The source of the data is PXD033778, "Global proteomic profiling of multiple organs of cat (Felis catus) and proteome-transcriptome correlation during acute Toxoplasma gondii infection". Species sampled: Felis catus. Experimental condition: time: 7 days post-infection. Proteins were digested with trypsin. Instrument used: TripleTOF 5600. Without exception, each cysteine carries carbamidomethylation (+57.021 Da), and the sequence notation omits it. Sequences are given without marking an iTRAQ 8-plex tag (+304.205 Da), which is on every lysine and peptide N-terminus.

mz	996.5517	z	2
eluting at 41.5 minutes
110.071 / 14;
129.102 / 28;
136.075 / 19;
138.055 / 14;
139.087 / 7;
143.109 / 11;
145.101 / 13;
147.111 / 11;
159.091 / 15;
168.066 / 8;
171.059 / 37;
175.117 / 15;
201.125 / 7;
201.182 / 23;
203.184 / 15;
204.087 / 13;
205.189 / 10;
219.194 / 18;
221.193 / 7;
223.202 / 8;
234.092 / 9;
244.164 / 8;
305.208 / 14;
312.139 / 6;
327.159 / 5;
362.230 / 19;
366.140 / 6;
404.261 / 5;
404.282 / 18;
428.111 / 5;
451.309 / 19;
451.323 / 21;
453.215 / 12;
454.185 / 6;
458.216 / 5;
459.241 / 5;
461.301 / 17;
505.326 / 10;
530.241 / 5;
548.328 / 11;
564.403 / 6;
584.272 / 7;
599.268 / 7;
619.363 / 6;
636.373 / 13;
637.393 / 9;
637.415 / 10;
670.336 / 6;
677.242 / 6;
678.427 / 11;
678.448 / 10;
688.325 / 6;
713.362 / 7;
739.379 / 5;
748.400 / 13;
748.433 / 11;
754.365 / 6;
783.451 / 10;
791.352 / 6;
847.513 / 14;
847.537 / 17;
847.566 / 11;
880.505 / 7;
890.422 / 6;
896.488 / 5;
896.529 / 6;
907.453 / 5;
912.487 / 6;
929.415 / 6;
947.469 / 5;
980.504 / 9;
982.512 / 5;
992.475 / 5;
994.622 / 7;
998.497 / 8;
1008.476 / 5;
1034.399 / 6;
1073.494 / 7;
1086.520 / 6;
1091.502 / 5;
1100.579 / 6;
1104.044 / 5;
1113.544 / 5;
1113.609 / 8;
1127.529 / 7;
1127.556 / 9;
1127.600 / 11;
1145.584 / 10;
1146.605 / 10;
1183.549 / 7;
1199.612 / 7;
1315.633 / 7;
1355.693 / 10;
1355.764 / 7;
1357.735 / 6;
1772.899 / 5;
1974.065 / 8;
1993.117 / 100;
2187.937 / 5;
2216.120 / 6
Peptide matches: {"GVSAEYSFPIWK": "near certain, 99%"}
Precursor error: -4.5 ppm | Explained intensity: 21% | Cleavages seen: 9 of 11 | Source protein: POTRA domain-containing protein (SAMM50, A0ABI7YEQ9) | Protein positions: 210-221
Fragment annotation: 136.075 is imm. Y; 159.091 is imm. W; 305.208 is whole tag; 362.230 is b1; 451.323 is y1; 461.301 is b2; 548.328 is b3; 619.363 is b4; 637.393 is y2; 748.400 is b5; 847.537 is y4; 980.504 is b7-H2O; 994.622 is y5; 998.497 is b7; 1127.556 is b8-H2O; 1145.584 is b8; 1355.693 is b10